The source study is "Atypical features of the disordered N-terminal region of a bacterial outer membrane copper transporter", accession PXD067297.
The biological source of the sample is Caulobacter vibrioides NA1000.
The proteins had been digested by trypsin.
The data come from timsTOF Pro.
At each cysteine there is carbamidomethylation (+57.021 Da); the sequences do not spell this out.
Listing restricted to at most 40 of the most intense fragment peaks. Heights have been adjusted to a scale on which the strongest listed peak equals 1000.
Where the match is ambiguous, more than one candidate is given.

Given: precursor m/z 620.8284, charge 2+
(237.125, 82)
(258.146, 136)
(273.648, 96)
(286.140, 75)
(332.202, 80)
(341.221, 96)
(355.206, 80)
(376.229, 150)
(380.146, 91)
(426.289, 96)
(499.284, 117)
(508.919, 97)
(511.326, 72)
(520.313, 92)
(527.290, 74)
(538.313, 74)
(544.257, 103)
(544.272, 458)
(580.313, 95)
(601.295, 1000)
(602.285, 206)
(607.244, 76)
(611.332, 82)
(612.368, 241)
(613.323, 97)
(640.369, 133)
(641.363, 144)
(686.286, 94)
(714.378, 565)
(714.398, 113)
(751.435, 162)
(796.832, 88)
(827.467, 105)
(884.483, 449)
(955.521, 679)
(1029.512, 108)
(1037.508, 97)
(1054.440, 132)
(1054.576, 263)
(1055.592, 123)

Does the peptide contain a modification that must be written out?
Yes. Modification entry: deamidation on N10.

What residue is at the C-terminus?
Lysine, K.

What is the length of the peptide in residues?
Number of residues: 14.

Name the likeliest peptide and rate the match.
GEVAGLLGPN[+0.9840]GAGK
ID confidence: fairly high

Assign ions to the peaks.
{"y7": 601.295, "y11": 955.521, "y8": 714.378, "y6": 544.272, "y10": 884.483, "a7": 612.368, "a3": 258.146, "b7": 640.369, "y9": 827.467, "int. VAGL": 341.221, "b3": 286.140}